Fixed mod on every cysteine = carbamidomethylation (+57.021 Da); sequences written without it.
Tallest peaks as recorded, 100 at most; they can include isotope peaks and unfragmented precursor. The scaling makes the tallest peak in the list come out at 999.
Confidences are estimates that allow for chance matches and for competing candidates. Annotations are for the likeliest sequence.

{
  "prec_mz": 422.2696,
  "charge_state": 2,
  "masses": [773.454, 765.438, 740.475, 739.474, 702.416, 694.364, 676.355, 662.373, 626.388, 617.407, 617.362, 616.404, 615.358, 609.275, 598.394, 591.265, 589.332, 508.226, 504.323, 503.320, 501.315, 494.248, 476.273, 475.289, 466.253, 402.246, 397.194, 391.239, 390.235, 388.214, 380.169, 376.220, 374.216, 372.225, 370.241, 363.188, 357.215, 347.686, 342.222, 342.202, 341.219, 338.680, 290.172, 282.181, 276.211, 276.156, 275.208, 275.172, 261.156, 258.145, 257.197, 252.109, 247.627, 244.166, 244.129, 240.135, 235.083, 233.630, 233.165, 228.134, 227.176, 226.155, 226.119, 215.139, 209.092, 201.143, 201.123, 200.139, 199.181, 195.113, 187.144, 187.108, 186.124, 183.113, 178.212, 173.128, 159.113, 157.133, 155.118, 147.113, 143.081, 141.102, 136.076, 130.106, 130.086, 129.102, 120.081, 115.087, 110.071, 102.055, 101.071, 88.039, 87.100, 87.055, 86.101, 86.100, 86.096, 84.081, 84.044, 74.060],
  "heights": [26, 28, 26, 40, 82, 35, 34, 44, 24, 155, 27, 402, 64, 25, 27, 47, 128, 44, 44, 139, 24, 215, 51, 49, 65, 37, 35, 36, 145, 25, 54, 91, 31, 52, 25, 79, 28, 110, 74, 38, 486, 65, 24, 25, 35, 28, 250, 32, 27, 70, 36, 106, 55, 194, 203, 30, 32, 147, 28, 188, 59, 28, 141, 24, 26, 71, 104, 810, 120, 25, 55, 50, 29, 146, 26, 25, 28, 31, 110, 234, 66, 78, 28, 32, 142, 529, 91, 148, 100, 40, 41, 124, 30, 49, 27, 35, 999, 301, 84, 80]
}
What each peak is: 84.081 -> immonium K-NH3, 86.096 -> immonium L/I, 87.055 -> a(1), 129.102 -> y(1)-H2O, 130.086 -> y(1)-NH3, 130.106 -> y(1)-H2O 13C, 147.113 -> y(1), 200.139 -> a(2), 201.143 -> a(2) 13C, 228.134 -> b(2), 257.197 -> y(2)-H2O, 275.208 -> y(2), 276.211 -> y(2) 13C, 341.219 -> b(3), 342.202 -> int IIN(+0.98), 342.222 -> b(3) 13C, 357.215 -> int IN(+0.98)K, 372.225 -> y(3)-H2O, 390.235 -> y(3), 391.239 -> y(3) 13C, 503.320 -> y(4), 504.323 -> y(4) 13C, 616.404 -> y(5), 617.407 -> y(5) 13C
Sequences that fit: {"NLIIN(+0.98)KK": "99%"}
Modified residues: deamidation on N5
Calculated monoisotopic mass: 842.5226 Da
Precursor mass error: +2.5 ppm
Explained intensity: 53%

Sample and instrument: This sample is of Borreliella burgdorferi origin. Experimental condition: run type: fraction series; strain: B31-5A4; extract: total proteome, high pH reversed-phase fractionation; fraction: fraction 1.